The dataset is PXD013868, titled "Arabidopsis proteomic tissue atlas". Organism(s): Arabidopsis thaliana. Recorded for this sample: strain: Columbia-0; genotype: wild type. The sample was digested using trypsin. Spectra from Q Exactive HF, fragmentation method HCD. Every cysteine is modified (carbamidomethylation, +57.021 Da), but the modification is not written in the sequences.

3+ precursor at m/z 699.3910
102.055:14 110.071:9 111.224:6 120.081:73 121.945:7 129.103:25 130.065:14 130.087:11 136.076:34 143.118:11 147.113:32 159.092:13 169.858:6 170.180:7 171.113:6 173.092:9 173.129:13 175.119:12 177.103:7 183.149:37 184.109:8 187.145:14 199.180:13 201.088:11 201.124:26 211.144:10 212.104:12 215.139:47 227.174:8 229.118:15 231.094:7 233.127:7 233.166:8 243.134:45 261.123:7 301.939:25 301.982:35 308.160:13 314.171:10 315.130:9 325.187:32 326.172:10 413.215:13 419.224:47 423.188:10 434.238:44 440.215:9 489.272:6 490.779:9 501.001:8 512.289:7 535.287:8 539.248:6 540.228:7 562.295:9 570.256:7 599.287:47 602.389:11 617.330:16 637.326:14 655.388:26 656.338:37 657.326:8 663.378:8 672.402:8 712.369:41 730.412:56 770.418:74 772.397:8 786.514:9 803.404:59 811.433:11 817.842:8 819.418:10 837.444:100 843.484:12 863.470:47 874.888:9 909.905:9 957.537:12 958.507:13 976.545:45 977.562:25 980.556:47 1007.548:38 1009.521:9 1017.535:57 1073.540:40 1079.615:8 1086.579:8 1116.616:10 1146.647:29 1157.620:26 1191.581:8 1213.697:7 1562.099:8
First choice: RQGSLIDPLVTLFGSVHEK 99%
Mods: none
Monoisotopic mass: 2095.1426 Da
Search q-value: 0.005
Observed mass: 2095.151 Da
Residues the ladder does not order: R1-I6, T11-L12, G14-S15, H17-E18
Fragment matches: y1 at 147.113, y3 at 413.215, y4 at 512.289, y6 at 656.338, y7 at 803.404, y9 at 1017.535, y10 at 1116.616, b6 at 655.388, b7 at 770.418, b8^2 at 434.238, b9 at 980.556, b9^2 at 490.779, b10 at 1079.615, y1-H2O at 129.103, y1-NH3 at 130.087, int. IDP at 326.172, immonium E at 102.055, immonium H at 110.071, immonium F at 120.081
Probable co-eluting peptide: LEAENILDDLVR (2+), giving y1 at 175.119, b2 at 243.134, b3 at 314.171, y5 at 617.330, y6 at 730.412, y8 at 957.537, y9 at 1086.579, y10 at 1157.620